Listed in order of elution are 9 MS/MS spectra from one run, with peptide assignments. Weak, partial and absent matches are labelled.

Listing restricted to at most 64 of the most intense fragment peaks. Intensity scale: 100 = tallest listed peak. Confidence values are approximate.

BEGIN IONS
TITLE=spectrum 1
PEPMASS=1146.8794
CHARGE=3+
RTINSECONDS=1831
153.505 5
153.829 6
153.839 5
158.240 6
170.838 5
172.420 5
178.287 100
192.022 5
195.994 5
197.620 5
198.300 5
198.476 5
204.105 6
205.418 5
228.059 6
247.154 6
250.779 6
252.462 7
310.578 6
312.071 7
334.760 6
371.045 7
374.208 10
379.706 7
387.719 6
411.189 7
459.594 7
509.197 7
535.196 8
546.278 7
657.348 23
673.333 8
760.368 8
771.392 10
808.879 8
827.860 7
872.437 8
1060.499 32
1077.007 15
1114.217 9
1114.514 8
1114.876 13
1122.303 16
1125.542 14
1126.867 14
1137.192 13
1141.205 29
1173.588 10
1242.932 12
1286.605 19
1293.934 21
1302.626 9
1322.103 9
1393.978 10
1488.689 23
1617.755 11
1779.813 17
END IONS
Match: MLAMVLHGM(+15.99)QGTPYIYQGEEIGMTNPHFTR
How sure: 90%
Intensity explained: 37%
Cleavages seen: 12 of 29
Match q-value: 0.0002
Species: Escherichia coli
Observed mass: 3437.616 Da
Assigned peaks: 1060.499 (y9), 1141.205 (precursor-17(3+)), 657.348 (y5), 1488.689 (y13), 1286.605 (b12), 1779.813 (y15), 1077.007 (y18(2+)), 1125.542 (precursor-64(3+)), 1173.588 (y10), 771.392 (y6), 374.208 (internal-PYI), 1302.626 (y11), 1322.103 (y23(2+)), 808.879 (y14(2+)), 872.437 (y7), 546.278 (b5)

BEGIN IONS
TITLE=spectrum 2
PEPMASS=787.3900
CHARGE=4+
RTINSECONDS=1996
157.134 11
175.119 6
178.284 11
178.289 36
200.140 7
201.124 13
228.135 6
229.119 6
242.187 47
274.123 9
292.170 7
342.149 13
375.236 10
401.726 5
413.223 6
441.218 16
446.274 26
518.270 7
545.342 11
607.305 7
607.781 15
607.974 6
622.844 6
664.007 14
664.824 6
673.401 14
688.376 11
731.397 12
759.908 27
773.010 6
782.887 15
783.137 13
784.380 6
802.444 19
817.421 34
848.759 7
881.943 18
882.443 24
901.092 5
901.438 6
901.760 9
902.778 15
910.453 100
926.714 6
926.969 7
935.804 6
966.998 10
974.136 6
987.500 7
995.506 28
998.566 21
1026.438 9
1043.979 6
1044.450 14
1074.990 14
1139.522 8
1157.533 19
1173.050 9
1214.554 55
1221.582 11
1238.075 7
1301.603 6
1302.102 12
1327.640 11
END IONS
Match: (-17.03)-QVMVYTHDSIGLGEDGPTHQPVEQVASLR
How sure: 99%
Intensity explained: 74%
Cleavages seen: 17 of 28
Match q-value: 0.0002
Species: Escherichia coli
Observed mass: 3145.531 Da
Assigned peaks: 910.453 (y17(2+)), 1214.554 (b11), 817.421 (y15(2+)), 995.506 (y19(2+)), 759.908 (y14(2+)), 446.274 (y4), 882.443 (y16(2+)+i), 998.566 (y9), 802.444 (y7), 1157.533 (b10), 881.943 (y16(2+)), 441.218 (b4), 782.887 (precursor-18(4+)), 607.781 (b11(2+)), 902.778 (y25(3+)), 664.007 (y19(3+)), 673.401 (y6), 1044.450 (b9), 1074.990 (b20(2+)), 342.149 (b3), 201.124 (internal-SI), 783.137 (precursor-17(4+)), 1302.102 (b24(2+)+i), 731.397 (y13(2+)), 545.342 (y5), 1327.640 (b12), 375.236 (y3), 966.998 (y18(2+)), 1026.438 (b9-18), 1173.050 (b22(2+)), 1139.522 (b10-18), 607.305 (y17(3+)), 200.140 (internal-QV-28), 413.223 (a4), 175.119 (y1), 228.135 (internal-QV), 935.804 (y26(3+)), 1301.603 (b24(2+)), 229.119 (internal-VE), 401.726 (y7(2+)), 901.092 (b25(3+))

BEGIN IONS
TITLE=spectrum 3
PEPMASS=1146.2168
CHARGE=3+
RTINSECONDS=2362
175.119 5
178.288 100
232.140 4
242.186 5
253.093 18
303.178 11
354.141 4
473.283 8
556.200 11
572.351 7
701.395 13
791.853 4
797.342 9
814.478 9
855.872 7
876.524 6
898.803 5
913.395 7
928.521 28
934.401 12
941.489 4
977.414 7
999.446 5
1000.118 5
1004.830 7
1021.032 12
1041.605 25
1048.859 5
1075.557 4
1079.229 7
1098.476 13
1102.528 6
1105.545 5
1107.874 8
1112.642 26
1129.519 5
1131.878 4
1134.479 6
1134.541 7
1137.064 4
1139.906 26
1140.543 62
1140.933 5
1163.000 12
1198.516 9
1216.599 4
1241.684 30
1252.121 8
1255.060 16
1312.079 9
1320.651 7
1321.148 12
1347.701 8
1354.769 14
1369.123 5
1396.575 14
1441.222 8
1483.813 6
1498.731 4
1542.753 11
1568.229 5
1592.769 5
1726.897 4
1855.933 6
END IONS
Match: DHTSDQLHAEFDGKENEELEALNIEVAVAGR
How sure: 99%
Intensity explained: 65%
Cleavages seen: 25 of 30
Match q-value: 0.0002
Species: Escherichia coli
Observed mass: 3435.629 Da
Assigned peaks: 1140.543 (precursor-17(3+)), 1241.684 (y12), 928.521 (y9), 1112.642 (y11), 1041.605 (y10), 253.093 (b2), 1255.060 (b22(2+)), 1354.769 (y13), 1396.575 (b12), 1098.476 (b19(2+)), 701.395 (y7), 1163.000 (b20(2+)), 1021.032 (y19(2+)), 934.401 (b8), 1321.148 (y24(2+)+i), 556.200 (b5), 303.178 (y3), 797.342 (b7), 1198.516 (b21(2+)), 814.478 (y8), 1312.079 (b23(2+)), 1107.874 (y30(3+)), 1252.121 (y23(2+)), 473.283 (y5), 1441.222 (y26(2+)), 855.872 (b15(2+)), 572.351 (y6), 1320.651 (y24(2+)), 977.414 (b17(2+)), 1483.813 (y14), 1134.479 (b10), 1855.933 (y17), 175.119 (y1), 1592.769 (y29(2+)), 354.141 (b3), 1726.897 (y16), 232.140 (y2), 1216.599 (y22(2+)), 1498.731 (y27(2+))

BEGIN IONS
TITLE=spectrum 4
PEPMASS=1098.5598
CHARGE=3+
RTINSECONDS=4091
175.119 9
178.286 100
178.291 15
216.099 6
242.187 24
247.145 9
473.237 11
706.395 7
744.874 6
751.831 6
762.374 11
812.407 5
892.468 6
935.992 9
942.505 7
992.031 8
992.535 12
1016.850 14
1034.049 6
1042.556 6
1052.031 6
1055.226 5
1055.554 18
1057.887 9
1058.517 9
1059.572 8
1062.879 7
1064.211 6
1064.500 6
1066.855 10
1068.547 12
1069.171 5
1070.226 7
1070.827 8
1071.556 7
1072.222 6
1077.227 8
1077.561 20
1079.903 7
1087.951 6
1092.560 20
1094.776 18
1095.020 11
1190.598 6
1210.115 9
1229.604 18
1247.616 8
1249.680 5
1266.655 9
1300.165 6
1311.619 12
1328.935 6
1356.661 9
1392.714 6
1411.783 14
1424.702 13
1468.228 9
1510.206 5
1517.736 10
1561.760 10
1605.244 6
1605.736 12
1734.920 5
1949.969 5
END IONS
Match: FVLSNGHGSMLIYSLLHLTGYDLPM(+15.99)EELK
How sure: 90%
Intensity explained: 30%
Cleavages seen: 9 of 28
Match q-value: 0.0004
Species: Escherichia coli
Observed mass: 3292.658 Da
Assigned peaks: 242.187 (y2-18), 1077.561 (precursor-64(3+)+i), 1092.560 (precursor-18(3+)), 1424.702 (y12), 1311.619 (y11), 992.535 (b18(2+)+i), 762.374 (y6), 1517.736 (b27(2+)), 1561.760 (y13), 1266.655 (b23(2+)), 247.145 (b2), 1210.115 (b22(2+)), 1247.616 (y11-64), 992.031 (b18(2+)), 1077.227 (precursor-64(3+)), 1042.556 (b19(2+)), 744.874 (b14-18(2+)), 1034.049 (b19-17(2+)), 812.407 (b8)

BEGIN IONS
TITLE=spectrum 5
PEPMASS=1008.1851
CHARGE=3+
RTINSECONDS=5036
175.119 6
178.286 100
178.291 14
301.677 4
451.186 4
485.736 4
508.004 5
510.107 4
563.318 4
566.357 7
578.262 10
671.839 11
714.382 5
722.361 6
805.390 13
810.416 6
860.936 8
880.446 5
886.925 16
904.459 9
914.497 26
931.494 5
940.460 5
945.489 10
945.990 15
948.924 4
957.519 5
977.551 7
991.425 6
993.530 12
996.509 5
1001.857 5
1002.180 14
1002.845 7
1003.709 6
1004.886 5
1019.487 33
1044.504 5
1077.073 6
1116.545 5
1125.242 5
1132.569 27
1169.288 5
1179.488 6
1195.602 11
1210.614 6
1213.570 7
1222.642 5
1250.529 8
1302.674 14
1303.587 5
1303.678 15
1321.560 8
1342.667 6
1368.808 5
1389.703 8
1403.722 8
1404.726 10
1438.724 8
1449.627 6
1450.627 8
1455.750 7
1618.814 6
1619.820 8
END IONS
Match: unknown
Observed mass: 3021.533 Da

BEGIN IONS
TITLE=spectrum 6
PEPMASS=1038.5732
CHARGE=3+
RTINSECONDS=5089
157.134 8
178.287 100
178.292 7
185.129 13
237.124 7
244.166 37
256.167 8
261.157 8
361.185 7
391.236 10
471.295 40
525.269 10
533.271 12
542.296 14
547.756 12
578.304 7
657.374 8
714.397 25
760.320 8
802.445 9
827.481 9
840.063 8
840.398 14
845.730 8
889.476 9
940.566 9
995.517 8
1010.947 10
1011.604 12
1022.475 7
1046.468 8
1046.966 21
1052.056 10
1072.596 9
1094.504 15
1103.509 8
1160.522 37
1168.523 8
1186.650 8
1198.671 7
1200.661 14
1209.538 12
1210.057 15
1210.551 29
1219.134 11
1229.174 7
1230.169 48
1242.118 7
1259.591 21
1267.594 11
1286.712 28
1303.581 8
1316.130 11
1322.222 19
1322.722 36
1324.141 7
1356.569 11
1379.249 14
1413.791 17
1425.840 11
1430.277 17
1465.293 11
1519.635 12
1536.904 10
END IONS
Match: IAATNAISDIFAM(+15.99)GGKPIMAIAILGWPINK
How sure: 90%
Other candidates: IAATNAISDIFAMGGKPIM(+15.99)AIAILGWPINK, 10%
Intensity explained: 40%
Cleavages seen: 16 of 29
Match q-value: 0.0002
Species: Escherichia coli
Observed mass: 3112.698 Da
Assigned peaks for the leading candidate: 1230.169 (y23(2+)), 471.295 (y4), 1322.722 (b26(2+)+i), 1286.712 (y24(2+)), 714.397 (y6), 1322.222 (b26(2+)), 1379.249 (y26(2+)), 542.296 (b6), 1200.661 (b24(2+)), 185.129 (b2), 1011.604 (y9), 1465.293 (y28(2+)), 525.269 (b6-17), 1536.904 (y14), 1052.056 (b21(2+)), 1072.596 (y20(2+)), 940.566 (y8), 827.481 (y7), 657.374 (y5), 1186.650 (y22(2+)), 995.517 (b20(2+)), 157.134 (a2), 261.157 (y2), 256.167 (b3), 1229.174 (b25(2+))

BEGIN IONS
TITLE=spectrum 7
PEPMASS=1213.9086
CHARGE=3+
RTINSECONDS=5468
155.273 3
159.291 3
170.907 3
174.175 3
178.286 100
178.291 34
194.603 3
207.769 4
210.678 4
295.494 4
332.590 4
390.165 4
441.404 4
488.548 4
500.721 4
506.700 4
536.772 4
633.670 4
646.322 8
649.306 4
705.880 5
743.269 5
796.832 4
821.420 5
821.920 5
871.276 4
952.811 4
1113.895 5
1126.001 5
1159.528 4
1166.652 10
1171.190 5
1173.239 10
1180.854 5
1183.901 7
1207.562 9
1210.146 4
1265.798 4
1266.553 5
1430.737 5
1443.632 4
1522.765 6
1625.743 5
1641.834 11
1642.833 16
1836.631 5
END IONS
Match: no confident match
Observed mass: 3638.704 Da

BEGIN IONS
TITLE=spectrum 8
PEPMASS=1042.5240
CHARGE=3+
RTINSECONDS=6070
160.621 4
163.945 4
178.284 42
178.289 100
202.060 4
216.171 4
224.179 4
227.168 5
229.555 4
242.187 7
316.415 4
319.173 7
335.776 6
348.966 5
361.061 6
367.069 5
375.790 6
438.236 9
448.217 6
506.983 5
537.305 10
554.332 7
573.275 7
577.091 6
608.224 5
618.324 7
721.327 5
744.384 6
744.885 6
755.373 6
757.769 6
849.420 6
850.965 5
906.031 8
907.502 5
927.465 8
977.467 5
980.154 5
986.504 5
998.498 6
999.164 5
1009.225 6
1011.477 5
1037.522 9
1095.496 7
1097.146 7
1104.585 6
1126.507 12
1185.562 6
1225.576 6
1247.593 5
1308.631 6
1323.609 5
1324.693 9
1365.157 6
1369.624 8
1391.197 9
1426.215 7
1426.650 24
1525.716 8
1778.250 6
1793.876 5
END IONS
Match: QGVGLVVDPMSLQYLVGGSVDYTEGLEGSR
How sure: 90%
Intensity explained: 23%
Cleavages seen: 11 of 29
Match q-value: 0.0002
Species: Escherichia coli
Observed mass: 3124.550 Da
Assigned peaks: 1426.650 (y14), 1126.507 (y10), 537.305 (b6-17), 1324.693 (b13), 438.236 (b5-17), 1525.716 (y15), 1369.624 (y13), 319.173 (y3), 618.324 (y6), 554.332 (b6), 448.217 (y4), 1225.576 (y11), 1011.477 (y9)

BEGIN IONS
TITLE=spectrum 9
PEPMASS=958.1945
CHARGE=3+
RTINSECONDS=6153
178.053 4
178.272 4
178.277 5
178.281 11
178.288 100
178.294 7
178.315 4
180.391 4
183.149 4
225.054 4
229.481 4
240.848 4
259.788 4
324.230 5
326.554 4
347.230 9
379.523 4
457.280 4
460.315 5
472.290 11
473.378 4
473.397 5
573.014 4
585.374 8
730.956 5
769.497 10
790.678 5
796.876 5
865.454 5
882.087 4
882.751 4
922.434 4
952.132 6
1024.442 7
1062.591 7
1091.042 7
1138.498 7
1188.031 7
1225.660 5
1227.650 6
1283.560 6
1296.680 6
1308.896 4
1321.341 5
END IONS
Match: unassigned
Observed mass: 2871.562 Da

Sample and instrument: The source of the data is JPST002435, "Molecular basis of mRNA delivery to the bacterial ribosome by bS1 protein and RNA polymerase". Organism: Escherichia coli. Conditions of this sample: fraction: peptide SEC fraction 6. The digest was prepared with trypsin. Instrument: Orbitrap Fusion Lumos (fragmentation by HCD).